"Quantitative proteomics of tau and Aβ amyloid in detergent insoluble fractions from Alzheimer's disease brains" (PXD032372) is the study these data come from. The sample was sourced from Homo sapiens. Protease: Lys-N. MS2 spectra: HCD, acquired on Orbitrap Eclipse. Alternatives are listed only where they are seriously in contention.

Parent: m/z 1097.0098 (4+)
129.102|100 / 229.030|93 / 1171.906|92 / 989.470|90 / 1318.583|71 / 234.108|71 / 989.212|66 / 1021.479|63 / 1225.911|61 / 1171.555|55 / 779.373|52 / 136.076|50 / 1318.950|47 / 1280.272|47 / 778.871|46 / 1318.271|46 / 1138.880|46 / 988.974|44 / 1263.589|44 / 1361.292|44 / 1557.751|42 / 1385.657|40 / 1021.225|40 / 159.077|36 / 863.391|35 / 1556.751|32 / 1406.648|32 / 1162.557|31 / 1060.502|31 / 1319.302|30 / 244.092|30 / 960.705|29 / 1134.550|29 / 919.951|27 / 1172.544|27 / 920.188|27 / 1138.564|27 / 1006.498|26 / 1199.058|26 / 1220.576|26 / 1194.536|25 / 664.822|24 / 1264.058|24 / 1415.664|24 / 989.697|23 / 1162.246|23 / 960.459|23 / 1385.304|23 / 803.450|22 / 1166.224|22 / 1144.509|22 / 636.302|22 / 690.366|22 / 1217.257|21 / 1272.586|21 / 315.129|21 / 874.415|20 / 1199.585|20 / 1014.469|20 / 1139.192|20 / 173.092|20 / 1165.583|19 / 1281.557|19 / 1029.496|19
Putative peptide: KFWEVISDEHGIDPTGTYHGDSDLQLDRISVYYNEATGG [60%]
Neutral mass: 4384.010 Da
Marked peaks:
136.08 → imm. Y
234.11 → y3
636.30 → b10^2
664.82 → b11^2
690.37 → b5
778.87 → b13^2
779.37 → y14^2
803.45 → b6
1029.50 → b18-H2O^2
1134.55 → b9
1406.65 → y26-NH3^2
1556.75 → b13
1557.75 → y14